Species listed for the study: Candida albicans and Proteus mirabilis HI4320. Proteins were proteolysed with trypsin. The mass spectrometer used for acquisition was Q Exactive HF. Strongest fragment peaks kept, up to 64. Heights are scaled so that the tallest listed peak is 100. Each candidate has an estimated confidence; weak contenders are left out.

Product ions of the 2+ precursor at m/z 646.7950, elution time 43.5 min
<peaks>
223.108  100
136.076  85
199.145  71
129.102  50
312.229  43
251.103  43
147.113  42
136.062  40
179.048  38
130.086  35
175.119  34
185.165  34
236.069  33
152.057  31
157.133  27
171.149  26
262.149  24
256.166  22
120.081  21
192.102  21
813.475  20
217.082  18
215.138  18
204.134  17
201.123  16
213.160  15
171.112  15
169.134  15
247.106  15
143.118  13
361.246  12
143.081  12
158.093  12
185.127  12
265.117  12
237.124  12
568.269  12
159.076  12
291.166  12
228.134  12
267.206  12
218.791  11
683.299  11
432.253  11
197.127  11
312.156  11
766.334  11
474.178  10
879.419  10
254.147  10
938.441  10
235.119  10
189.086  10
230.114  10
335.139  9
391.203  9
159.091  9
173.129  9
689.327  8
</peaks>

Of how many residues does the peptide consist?
It contains 11 residues.

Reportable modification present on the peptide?
Yes, this peptide has oxidation on M5.

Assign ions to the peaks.
223.108 a(2) | 136.076 immonium Y | 129.102 y(1)-18 | 251.103 b(2) | 147.113 y(1) | 130.086 y(1)-17 | 204.134 y(2) | 568.269 y(5) | 291.166 y(3) | 683.299 y(6) | 766.334 y(7)-64 | 879.419 y(8)-64

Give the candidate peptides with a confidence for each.
SYVLM(+15.99)DYNSGK
Assignment confidence: secure
Next best: none close

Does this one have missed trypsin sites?
No site was missed.

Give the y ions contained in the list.
y1, y2, y3, y5 and y6.

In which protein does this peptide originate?
serine-type D-Ala-D-Ala carboxypeptidase (dacC, B4ET08, Proteus mirabilis), residues 41 to 51.